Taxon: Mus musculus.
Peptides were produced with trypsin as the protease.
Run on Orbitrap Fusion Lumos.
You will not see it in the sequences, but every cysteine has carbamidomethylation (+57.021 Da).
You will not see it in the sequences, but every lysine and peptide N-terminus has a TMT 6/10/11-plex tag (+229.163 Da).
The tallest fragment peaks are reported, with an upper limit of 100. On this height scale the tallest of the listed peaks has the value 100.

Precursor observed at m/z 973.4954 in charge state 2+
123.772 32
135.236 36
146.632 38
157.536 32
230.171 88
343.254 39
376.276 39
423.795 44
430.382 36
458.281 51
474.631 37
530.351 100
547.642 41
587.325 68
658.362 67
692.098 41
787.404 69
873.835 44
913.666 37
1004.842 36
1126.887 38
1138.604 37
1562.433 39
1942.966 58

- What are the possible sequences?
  {"LDEAEPEDSGGSPGK": "very high"}

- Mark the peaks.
  230.17 tag ion; 343.25 b1; 376.28 y1; 458.28 b2; 530.35 y3; 587.33 b3; 658.36 b4; 787.40 b5

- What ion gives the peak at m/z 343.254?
  At m/z 343.254: b1, corresponding to the first residue (L), charge 1+.